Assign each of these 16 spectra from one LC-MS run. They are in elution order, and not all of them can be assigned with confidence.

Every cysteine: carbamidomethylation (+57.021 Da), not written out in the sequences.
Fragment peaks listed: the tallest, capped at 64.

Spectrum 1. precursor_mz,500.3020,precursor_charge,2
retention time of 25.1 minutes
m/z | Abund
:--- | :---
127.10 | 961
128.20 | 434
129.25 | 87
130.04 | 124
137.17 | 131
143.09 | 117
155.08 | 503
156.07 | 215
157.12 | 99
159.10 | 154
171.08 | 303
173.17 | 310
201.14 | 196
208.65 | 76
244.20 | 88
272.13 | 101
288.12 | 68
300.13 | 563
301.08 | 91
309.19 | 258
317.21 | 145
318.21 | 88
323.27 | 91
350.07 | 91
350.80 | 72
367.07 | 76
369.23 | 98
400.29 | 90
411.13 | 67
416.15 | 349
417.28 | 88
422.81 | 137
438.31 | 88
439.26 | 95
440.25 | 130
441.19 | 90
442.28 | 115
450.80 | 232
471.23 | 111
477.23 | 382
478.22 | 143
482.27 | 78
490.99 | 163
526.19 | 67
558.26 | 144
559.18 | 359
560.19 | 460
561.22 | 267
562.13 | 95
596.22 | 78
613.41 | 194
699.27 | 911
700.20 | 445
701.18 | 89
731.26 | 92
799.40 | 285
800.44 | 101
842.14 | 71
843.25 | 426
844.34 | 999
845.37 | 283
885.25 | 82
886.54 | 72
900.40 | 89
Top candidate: VTWK[+8.0142]PAPGK[+8.0142]
Reliability: very strong, 99%
Could also be: nothing close
Ions assigned: 137.17 = y1-H2O, 155.08 = y1, 159.10 = imm W, 173.17 = a2, 201.14 = b2, 309.19 = y3, 369.23 = b3-H2O, 400.29 = y7^2, 450.80 = y8^2, 477.23 = y5, 478.22 = y5 13C, 596.22 = y6-NH3, 613.41 = y6, 799.40 = y7, 800.44 = y7 13C, 900.40 = y8

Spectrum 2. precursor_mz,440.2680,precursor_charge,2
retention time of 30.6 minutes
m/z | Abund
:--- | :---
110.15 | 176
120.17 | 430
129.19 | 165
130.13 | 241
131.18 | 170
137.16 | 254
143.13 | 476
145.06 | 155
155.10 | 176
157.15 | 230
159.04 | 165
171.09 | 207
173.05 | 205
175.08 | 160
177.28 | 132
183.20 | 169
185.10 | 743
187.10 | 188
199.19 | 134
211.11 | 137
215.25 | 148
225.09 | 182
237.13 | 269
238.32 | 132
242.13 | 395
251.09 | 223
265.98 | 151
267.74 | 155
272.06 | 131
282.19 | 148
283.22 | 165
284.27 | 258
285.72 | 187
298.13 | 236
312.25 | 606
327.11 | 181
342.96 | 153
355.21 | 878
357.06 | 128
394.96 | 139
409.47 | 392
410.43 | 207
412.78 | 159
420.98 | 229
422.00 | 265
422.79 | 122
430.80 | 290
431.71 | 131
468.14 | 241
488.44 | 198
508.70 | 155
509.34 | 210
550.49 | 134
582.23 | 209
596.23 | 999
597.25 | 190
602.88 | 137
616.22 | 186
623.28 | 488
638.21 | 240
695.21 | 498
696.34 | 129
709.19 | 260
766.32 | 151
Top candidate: LAVSQVPR[+10.0083]
Reliability: very strong, 99%
Could also be: nothing close
Ions assigned: 157.15 = a2, 185.10 = y1 or b2, 282.19 = y2, 284.27 = b3, 509.34 = y4, 596.23 = y5, 597.25 = y5 13C, 695.21 = y6, 696.34 = y6 13C, 766.32 = y7

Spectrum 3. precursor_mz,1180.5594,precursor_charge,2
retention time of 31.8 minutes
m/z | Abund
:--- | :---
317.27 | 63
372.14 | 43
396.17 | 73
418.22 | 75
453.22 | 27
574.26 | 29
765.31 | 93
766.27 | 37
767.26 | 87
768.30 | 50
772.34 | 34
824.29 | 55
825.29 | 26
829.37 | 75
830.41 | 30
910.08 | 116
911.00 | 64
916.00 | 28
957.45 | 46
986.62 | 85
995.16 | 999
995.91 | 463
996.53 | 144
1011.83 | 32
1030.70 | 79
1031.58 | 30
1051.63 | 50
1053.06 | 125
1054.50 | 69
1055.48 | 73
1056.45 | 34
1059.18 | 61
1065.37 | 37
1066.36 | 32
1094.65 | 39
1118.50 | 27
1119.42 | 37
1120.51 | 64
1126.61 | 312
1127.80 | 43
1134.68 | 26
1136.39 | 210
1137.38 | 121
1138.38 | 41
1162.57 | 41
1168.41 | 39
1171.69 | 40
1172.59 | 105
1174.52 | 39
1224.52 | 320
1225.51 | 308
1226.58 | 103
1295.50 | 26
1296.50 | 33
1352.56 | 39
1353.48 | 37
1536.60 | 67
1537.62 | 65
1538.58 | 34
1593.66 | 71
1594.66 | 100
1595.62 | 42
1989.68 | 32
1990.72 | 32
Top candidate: GDAGAP[+15.9949]GPQGPSGAP[+15.9949]GPQGPTGVTGP[+15.9949]K
Reliability: moderate, 70%
Could also be: nothing close
Ions assigned: 317.27 = y3, 372.14 = b5, 418.22 = y4, 574.26 = y6, 767.26 = b9, 768.30 = b9 13C, 772.34 = y8, 824.29 = b10, 825.29 = b10 13C, 829.37 = y9, 830.41 = y9 13C, 910.08 = y20^2, 957.45 = y10, 995.16 = y22^2, 1054.50 = y11, 1059.18 = y24^2, 1065.37 = b13, 1066.36 = b13 13C, 1118.50 = b14-H2O, 1119.42 = b14-NH3, 1136.39 = b14, 1137.38 = b14 13C, 1171.69 = p-H2O^2, 1224.52 = y13, 1225.51 = y13 13C, 1295.50 = y14, 1352.56 = y15, 1353.48 = y15 13C, 1536.60 = y17, 1537.62 = y17 13C, 1593.66 = y18

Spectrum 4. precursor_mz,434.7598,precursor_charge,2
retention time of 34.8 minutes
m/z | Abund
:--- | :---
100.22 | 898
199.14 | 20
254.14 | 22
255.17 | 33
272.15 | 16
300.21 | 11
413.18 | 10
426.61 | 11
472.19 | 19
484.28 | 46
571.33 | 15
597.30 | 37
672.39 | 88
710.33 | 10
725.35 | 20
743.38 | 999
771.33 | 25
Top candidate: GTLLAVER[+10.0083]
Reliability: strong, 90%
Could also be: nothing close
Ions assigned: 254.14 = b3-H2O, 255.17 = b3-NH3, 272.15 = b3, 413.18 = y3, 484.28 = y4, 597.30 = y5

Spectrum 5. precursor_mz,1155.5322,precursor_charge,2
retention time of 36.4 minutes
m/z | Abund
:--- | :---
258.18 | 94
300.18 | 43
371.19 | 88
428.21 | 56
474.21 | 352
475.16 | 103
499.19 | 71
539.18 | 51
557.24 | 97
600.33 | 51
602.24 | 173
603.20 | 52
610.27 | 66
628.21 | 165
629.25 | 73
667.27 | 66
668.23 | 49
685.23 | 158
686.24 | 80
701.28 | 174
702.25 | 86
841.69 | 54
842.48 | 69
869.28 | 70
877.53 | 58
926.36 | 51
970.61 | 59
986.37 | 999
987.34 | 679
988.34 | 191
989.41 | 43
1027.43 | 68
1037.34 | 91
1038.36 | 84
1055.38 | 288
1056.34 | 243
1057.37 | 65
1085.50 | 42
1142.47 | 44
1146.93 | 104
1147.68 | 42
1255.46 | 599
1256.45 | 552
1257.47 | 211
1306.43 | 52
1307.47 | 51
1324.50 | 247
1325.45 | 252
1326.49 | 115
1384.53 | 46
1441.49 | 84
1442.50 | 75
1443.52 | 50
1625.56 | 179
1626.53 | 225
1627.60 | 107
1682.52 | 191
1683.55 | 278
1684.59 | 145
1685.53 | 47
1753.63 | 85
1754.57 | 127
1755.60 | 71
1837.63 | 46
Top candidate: AGELGEAGPSGEP[+15.9949]GVP[+15.9949]GDVGAP[+15.9949]GER
Reliability: moderate, 75%
Could also be: nothing close
Ions assigned: 258.18 = b3, 371.19 = b4, 428.21 = b5, 474.21 = y4, 475.16 = y4 13C, 539.18 = b6-H2O, 557.24 = b6, 600.33 = a7, 602.24 = y6, 603.20 = y6 13C, 610.27 = b7-H2O, 628.21 = b7, 629.25 = b7 13C, 667.27 = b8-H2O, 685.23 = b8, 686.24 = b8 13C, 701.28 = y7, 702.25 = y7 13C, 869.28 = b10, 877.53 = y19^2, 926.36 = b11, 970.61 = y21^2, 986.37 = y10, 987.34 = y10 13C, 1037.34 = b12-H2O, 1055.38 = b12, 1056.34 = b12 13C, 1085.50 = y11, 1142.47 = y12, 1255.46 = y13, 1256.45 = y13 13C, 1306.43 = b15-H2O, 1307.47 = b15-H2O 13C, 1324.50 = b15, 1325.45 = b15 13C, 1384.53 = y14, 1441.49 = y15, 1442.50 = y15 13C, 1625.56 = y17, 1626.53 = y17 13C, 1682.52 = y18, 1753.63 = y19

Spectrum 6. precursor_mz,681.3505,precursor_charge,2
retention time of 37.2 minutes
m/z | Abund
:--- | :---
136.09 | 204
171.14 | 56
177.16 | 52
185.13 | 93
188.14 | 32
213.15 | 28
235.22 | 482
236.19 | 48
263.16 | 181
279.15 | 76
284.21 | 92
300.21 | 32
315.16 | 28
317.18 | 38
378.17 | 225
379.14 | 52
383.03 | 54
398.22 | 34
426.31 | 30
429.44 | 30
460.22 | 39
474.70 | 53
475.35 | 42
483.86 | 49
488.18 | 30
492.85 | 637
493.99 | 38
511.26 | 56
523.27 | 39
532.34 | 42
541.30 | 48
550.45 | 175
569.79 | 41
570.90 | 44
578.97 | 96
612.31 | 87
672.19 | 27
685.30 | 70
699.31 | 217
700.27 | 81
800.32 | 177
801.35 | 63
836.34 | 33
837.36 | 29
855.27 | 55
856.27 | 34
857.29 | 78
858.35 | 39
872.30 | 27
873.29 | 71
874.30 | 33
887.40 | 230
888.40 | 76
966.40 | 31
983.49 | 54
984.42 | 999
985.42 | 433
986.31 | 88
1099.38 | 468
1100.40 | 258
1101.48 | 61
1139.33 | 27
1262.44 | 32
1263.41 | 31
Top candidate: VYDPSTSTLNVR[+10.0083]
Reliability: very strong, 99%
Could also be: nothing close
Ions assigned: 136.09 = imm Y, 185.13 = y1, 235.22 = a2, 263.16 = b2, 284.21 = y2, 378.17 = b3, 379.14 = b3 13C, 398.22 = y3, 475.35 = b4, 492.85 = y9^2, 511.26 = y4, 550.45 = y10^2, 612.31 = y5, 699.31 = y6, 700.27 = y6 13C, 800.32 = y7, 801.35 = y7 13C, 887.40 = y8, 888.40 = y8 13C, 966.40 = y9-H2O, 984.42 = y9, 985.42 = y9 13C, 1099.38 = y10, 1100.40 = y10 13C, 1262.44 = y11, 1263.41 = y11 13C

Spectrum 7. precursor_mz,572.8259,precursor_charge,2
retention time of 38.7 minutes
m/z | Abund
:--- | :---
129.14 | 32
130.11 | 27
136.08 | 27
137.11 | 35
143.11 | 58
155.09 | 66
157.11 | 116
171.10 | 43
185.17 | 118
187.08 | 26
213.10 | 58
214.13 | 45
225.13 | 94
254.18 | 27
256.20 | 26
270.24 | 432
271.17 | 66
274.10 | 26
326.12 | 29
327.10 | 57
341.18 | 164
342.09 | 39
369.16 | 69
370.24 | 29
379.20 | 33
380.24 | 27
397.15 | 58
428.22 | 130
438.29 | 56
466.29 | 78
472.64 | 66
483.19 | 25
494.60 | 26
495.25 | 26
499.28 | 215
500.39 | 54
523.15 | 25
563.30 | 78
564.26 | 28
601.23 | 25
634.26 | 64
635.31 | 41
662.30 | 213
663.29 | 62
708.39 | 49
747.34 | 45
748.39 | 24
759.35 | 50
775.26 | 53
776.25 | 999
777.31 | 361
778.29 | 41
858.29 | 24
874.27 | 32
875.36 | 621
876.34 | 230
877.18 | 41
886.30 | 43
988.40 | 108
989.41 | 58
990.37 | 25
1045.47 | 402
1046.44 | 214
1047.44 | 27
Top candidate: VGLVNYASSVK[+8.0142]
Reliability: very strong, 99%
Could also be: nothing close
Ions assigned: 129.14 = a2, 136.08 = imm Y, 137.11 = y1-H2O, 155.09 = y1, 157.11 = b2, 254.18 = y2, 270.24 = b3, 341.18 = y3, 369.16 = b4, 428.22 = y4, 466.29 = b5-NH3, 483.19 = b5, 499.28 = y5, 500.39 = y5 13C, 662.30 = y6, 663.29 = y6 13C, 759.35 = y7-NH3, 776.25 = y7, 777.31 = y7 13C, 875.36 = y8, 876.34 = y8 13C, 988.40 = y9, 989.41 = y9 13C, 1045.47 = y10, 1046.44 = y10 13C

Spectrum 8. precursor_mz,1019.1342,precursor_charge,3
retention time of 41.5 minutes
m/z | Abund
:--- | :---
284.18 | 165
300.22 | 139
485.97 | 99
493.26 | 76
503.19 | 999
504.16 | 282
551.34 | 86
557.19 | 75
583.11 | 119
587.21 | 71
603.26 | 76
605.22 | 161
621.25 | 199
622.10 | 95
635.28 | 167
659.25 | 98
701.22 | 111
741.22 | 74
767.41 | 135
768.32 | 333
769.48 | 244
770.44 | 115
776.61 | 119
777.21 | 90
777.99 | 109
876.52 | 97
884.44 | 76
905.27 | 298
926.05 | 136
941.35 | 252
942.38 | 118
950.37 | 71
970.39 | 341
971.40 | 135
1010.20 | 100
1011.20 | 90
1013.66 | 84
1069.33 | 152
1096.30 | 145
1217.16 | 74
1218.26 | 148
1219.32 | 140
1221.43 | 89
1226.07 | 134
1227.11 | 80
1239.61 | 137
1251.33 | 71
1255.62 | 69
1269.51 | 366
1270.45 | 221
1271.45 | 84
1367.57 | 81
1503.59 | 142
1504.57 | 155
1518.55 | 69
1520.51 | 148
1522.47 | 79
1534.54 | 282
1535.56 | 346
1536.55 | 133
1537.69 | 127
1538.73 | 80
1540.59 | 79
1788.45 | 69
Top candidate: GPPGPAGAP[+15.9949]GPQGFQGNPGEP[+15.9949]GEP[+15.9949]GVSGPMGPR
Reliability: very weak, 25%
Could also be: GPP[+15.9949]GPAGAPGPQGFQGNPGEP[+15.9949]GEP[+15.9949]GVSGPMGPR - very weak, 10%
Ions assigned under the best match: 485.97 = y10^2, 557.19 = y5, 587.21 = b8-H2O, 605.22 = b8, 635.28 = y13^2, 701.22 = y7, 768.32 = y16-NH3^2 or y16-H2O^2, 776.61 = y16^2, 941.35 = b21-H2O^2, 950.37 = b21^2, 970.39 = y10, 971.40 = y10 13C, 1217.16 = y25-H2O^2, 1221.43 = b27^2, 1226.07 = y25^2, 1251.33 = y13-H2O, 1269.51 = y13, 1270.45 = y13 13C, 1503.59 = b17, 1504.57 = b17 13C, 1535.56 = y16-NH3, 1536.55 = y16-NH3 13C

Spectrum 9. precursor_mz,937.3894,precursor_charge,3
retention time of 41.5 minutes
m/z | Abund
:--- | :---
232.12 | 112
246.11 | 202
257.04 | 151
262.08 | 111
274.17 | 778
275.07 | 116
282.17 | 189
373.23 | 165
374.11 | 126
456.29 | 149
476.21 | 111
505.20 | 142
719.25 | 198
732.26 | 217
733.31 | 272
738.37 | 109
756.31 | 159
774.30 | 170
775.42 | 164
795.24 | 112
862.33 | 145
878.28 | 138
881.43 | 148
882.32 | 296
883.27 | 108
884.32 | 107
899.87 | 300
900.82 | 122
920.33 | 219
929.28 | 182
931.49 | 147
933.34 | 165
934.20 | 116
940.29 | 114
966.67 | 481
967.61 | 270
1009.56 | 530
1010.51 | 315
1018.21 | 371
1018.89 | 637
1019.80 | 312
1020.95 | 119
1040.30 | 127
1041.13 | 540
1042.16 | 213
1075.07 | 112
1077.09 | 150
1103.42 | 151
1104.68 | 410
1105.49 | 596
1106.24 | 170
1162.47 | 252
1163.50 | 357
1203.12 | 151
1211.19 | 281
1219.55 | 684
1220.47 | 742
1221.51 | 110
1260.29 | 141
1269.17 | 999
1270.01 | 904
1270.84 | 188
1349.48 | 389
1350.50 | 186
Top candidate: ICVNDGAGAYHCECYTGYTLNEDK
Reliability: very strong, 99%
Could also be: nothing close
Ions assigned: 246.11 = a2, 262.08 = y2, 274.17 = b2, 373.23 = b3, 505.20 = y4, 719.25 = y6, 882.32 = y7, 883.27 = y7 13C, 899.87 = y23^3, 931.49 = p-H2O^3, 1040.30 = y9, 1041.13 = y17^2, 1104.68 = y19^2, 1162.47 = y20^2, 1219.55 = y21^2, 1269.17 = y22^2, 1349.48 = y23^2

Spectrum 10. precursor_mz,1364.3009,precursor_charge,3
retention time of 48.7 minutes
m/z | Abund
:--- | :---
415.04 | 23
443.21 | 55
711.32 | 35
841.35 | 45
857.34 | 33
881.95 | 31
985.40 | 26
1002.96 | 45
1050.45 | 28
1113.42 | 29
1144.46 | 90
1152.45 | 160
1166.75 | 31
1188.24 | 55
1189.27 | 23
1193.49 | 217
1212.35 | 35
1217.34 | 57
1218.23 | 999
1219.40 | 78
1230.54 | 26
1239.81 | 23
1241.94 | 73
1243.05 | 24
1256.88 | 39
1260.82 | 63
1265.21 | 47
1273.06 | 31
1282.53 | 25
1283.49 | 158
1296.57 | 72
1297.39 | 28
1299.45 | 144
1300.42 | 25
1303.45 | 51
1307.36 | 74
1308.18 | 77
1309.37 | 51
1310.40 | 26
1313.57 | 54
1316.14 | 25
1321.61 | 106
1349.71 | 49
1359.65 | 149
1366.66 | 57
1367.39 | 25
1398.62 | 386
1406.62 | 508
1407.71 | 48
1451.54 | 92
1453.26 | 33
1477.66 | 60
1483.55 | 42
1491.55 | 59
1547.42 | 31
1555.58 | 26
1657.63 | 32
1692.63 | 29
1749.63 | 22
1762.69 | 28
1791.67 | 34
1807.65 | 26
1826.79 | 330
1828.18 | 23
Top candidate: SGVLSSVTRLCRLCCSVDTVCSGSSTAAPPGCWSSSLK with an M+1 precursor
Reliability: weak, 40%
Could also be: nothing close
Ions assigned: 1299.45 = b12-NH3, 1300.42 = b12-NH3 13C, 1321.61 = b24^2, 1406.62 = b26-H2O^2, 1451.54 = b27^2

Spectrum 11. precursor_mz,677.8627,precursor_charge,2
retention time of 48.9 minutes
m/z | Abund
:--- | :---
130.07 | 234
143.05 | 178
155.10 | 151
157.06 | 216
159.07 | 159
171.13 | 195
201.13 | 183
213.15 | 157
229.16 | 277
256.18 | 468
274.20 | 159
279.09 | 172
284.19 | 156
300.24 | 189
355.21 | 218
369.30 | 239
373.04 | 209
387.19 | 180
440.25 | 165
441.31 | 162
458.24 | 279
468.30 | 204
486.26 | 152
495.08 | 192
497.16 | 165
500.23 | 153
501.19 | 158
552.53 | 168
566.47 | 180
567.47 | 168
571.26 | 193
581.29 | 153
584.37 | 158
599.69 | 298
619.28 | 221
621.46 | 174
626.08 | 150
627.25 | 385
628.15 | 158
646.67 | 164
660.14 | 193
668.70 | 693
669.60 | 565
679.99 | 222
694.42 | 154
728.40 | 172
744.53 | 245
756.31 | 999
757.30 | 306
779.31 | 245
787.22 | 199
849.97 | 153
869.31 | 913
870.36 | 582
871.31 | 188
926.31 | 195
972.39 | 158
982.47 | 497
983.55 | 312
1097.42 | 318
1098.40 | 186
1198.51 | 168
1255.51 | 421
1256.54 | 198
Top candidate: VGTDLLEEEITK[+8.0142]
Reliability: very strong, 99%
Could also be: nothing close
Ions assigned: 155.10 = y1, 157.06 = b2, 256.18 = y2, 355.21 = b4-H2O, 369.30 = y3, 373.04 = b4, 458.24 = a5, 468.30 = b5-H2O, 486.26 = b5, 581.29 = b6-H2O, 627.25 = y5, 628.15 = y5 13C, 668.70 = p-H2O^2, 728.40 = b7, 756.31 = y6, 757.30 = y6 13C, 869.31 = y7, 870.36 = y7 13C, 982.47 = y8, 983.55 = y8 13C, 1097.42 = y9, 1098.40 = y9 13C, 1198.51 = y10, 1255.51 = y11, 1256.54 = y11 13C

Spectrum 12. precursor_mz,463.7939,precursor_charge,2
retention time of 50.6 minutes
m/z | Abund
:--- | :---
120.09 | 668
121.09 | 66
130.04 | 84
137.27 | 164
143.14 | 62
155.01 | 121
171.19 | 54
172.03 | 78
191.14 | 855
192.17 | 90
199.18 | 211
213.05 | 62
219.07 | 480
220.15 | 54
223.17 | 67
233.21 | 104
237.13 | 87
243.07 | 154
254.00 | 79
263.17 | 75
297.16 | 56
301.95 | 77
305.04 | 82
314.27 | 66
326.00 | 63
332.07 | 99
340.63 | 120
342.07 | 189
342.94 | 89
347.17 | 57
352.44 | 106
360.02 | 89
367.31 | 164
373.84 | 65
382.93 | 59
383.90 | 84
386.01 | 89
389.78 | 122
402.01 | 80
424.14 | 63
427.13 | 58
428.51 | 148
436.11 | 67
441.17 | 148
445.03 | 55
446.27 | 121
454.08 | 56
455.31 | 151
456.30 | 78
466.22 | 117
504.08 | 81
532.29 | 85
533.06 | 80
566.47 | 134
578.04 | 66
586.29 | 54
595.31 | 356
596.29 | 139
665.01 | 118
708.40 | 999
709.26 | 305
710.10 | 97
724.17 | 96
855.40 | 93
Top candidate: AFLEVLVK[+8.0142]
Reliability: very strong, 99%
Could also be: nothing close
Ions assigned: 120.09 = imm F, 155.01 = y1, 191.14 = a2, 219.07 = b2, 237.13 = y2-NH3, 254.00 = y2, 332.07 = b3, 367.31 = y3, 466.22 = y4, 532.29 = a5, 595.31 = y5, 596.29 = y5 13C, 708.40 = y6, 709.26 = y6 13C, 855.40 = y7

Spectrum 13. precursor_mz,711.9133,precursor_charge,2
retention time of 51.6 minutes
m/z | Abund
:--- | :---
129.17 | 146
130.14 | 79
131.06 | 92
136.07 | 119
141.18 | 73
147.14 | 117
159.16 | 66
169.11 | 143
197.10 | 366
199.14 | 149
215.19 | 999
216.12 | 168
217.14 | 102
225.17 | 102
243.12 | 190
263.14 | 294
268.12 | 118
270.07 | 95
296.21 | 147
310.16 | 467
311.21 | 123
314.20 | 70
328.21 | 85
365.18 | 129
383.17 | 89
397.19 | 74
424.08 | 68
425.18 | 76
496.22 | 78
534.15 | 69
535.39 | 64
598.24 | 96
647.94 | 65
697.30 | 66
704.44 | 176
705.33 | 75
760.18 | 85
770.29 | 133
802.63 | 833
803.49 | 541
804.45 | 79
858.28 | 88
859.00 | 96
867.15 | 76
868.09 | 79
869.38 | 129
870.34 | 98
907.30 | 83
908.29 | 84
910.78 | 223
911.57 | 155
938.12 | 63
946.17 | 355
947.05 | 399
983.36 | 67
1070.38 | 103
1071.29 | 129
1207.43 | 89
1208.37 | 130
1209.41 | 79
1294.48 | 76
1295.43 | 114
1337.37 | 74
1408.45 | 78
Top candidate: EVVLLVATEGQVR[+10.0083]
Reliability: very weak, 35%
Could also be: nothing close
Ions assigned: 310.16 = b3-H2O, 328.21 = b3, 598.24 = y5, 770.29 = y7, 869.38 = y8

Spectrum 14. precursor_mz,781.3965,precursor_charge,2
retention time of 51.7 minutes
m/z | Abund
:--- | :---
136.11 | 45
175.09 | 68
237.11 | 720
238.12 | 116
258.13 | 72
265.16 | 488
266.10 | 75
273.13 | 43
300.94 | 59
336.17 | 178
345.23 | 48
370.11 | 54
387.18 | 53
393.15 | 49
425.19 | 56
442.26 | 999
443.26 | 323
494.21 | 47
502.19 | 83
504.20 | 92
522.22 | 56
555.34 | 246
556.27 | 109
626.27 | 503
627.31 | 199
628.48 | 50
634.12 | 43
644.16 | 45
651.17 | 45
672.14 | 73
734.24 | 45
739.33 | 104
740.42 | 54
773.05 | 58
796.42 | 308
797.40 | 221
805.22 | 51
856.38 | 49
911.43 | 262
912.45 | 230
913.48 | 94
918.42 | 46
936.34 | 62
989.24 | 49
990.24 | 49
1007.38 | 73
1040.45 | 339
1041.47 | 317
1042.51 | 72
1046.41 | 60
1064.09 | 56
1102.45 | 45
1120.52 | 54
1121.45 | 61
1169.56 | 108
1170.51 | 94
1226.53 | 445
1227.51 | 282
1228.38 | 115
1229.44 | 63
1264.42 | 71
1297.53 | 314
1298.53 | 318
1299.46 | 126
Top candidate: TYAGEEDGLALPGLR
Reliability: very strong, 99%
Could also be: nothing close
Ions assigned: 136.11 = imm Y, 175.09 = y1, 237.11 = a2, 265.16 = b2, 336.17 = b3, 345.23 = y3, 370.11 = y7^2, 393.15 = b4, 425.19 = y4-NH3, 442.26 = y4, 443.26 = y4 13C, 494.21 = a5, 504.20 = b5-H2O, 522.22 = b5, 555.34 = y5, 556.27 = y5 13C, 626.27 = y6, 627.31 = y6 13C, 634.12 = b6-NH3, 651.17 = b6, 739.33 = y7, 740.42 = y7 13C, 796.42 = y8, 805.22 = b8-H2O, 911.43 = y9, 918.42 = b9-H2O, 936.34 = b9, 989.24 = b10-H2O, 1007.38 = b10, 1040.45 = y10, 1102.45 = b11-H2O, 1120.52 = b11, 1169.56 = y11, 1170.51 = y11 13C, 1226.53 = y12, 1227.51 = y12 13C, 1297.53 = y13, 1298.53 = y13 13C

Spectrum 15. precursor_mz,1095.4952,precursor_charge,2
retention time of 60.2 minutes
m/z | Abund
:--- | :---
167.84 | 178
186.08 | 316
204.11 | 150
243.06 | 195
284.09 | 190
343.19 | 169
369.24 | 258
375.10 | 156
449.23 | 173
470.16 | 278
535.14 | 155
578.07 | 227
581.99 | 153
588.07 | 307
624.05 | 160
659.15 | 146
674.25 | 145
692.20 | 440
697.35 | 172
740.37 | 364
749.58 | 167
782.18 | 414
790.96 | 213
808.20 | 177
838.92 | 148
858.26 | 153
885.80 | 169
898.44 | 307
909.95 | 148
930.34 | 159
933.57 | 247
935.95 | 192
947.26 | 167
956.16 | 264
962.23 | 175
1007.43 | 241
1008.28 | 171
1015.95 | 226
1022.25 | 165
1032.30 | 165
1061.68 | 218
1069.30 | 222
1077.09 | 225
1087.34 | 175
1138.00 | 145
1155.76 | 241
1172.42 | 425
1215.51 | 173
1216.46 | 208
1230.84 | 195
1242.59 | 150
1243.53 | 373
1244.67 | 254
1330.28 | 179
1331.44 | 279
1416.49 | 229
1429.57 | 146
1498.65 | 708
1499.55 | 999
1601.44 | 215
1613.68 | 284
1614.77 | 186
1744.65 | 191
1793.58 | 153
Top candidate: NADFEDPASACDSINLWVR[+10.0083]
Reliability: very strong, 99%
Could also be: nothing close
Ions assigned: 186.08 = b2, 284.09 = y2, 470.16 = y3, 674.25 = b6-H2O, 692.20 = b6, 697.35 = y5, 930.34 = b9-NH3, 947.26 = b9, 1172.42 = y9, 1243.53 = y10, 1244.67 = y10 13C, 1498.65 = y13, 1613.68 = y14, 1614.77 = y14 13C

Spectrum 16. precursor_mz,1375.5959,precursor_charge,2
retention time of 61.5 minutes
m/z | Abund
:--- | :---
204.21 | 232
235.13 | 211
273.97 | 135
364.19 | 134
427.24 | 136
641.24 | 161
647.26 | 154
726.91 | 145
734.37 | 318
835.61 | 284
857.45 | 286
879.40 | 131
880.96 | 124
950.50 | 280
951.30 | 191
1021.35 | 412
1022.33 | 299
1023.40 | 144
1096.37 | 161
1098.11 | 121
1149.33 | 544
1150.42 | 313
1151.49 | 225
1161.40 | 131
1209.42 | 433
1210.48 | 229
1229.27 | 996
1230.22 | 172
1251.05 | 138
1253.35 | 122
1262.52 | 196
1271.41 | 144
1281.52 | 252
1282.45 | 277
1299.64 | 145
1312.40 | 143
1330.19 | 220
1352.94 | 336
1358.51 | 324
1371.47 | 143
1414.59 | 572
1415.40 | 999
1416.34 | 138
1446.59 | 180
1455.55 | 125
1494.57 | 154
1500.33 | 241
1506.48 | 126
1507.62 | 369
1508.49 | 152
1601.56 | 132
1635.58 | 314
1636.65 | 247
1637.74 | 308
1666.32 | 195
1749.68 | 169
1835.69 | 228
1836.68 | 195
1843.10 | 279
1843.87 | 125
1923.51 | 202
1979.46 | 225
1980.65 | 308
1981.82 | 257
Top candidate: AYEEDYGSSLEEDIQADTSGYLER[+10.0083]
Reliability: very strong, 99%
Could also be: nothing close
Ions assigned: 235.13 = b2, 364.19 = b3, 427.24 = y3, 647.26 = y5, 734.37 = y6, 835.61 = y7, 950.50 = y8, 951.30 = y8 13C, 1021.35 = y9, 1022.33 = y9 13C, 1149.33 = y10, 1150.42 = y10 13C, 1262.52 = y11, 1506.48 = y13, 1601.56 = b14, 1635.58 = y14, 1636.65 = y14 13C, 1835.69 = y16, 1836.68 = y16 13C

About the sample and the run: Organism of origin: Sus scrofa domesticus. Explants homogenized in Tris with inhibitors, reduced with DTT, alkylated with iodoacetamide, GuHCl resuspension, trypsin digestion, C18 SPE; nanoLC on 50 cm EASY-Spray C18, 60 min gradient, Orbitrap Fusion Lumos DDA with CID ion-trap MS2. The digesting enzyme was trypsin. Instrument = Orbitrap Fusion Lumos; fragmentation = HCD. Low-resolution MS/MS; allow 0.5 m/z on fragment masses.